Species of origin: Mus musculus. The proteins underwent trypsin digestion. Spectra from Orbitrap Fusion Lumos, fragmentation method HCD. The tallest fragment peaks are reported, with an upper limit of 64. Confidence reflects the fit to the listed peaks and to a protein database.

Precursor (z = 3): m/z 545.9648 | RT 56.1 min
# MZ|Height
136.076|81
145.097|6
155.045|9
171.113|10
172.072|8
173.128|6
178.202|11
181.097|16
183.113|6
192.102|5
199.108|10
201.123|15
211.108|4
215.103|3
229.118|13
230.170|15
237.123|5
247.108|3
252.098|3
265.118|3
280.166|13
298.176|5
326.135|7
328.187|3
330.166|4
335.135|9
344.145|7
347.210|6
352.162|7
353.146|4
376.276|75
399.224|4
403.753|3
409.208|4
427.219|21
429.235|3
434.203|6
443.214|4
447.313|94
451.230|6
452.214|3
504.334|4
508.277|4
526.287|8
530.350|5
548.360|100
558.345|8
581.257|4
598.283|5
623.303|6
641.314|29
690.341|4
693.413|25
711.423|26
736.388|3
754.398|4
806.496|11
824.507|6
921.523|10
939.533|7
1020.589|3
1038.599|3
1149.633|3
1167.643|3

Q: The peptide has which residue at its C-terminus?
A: Lysine (K)

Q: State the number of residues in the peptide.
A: Residues: 13.

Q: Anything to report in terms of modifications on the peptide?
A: Reportable modification: yes; a TMT 6/10/11-plex tag on K13.

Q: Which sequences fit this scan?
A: GNPTVEVDLYTAK(+229.16)
Probability correct: 99%
Lower-ranked matches: none close

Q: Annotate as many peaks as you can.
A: {"376.276": "y1", "447.313": "y2", "548.360": "y3", "711.423": "y4", "824.507": "y5", "939.533": "y6", "1038.599": "y7", "1167.643": "y8", "172.072": "b2", "598.283": "b6", "530.350": "y3-H2O", "693.413": "y4-H2O", "347.210": "y4-H2O^2+", "806.496": "y5-H2O", "403.753": "y5-H2O^2+", "921.523": "y6-H2O", "1020.589": "y7-H2O", "1149.633": "y8-H2O", "155.045": "b2-NH3", "252.098": "b3-NH3", "352.162": "b4-H2O", "353.146": "b4-NH3", "451.230": "b5-H2O", "452.214": "b5-NH3", "581.257": "b6-NH3", "171.113": "int. PT-CO", "173.128": "int. TV-CO", "181.097": "int. PT-H2O", "183.113": "int. TV-H2O", "199.108": "int. PT", "201.123": "int. TV", "211.108": "int. VE-H2O", "215.103": "int. VD", "229.118": "int. VE", "237.123": "int. YT-CO", "247.108": "int. YT-H2O", "265.118": "int. YT", "280.166": "int. PTV-H2O", "298.176": "int. PTV", "326.135": "int. EVD-H2O", "328.187": "int. VEV", "330.166": "int. TVE", "344.145": "int. EVD", "427.219": "int. PTVE", "429.235": "int. TVEV", "443.214": "int. VEVD", "526.287": "int. PTVEV", "641.314": "int. PTVEVD", "136.076": "immonium Y", "230.170": "intact tag"}

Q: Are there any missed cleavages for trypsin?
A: No missed sites.

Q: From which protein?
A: Gamma-enolase (Eno2, P17183), residues 16 to 28 (shared; other genes: 2).

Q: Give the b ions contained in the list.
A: b2 and b6.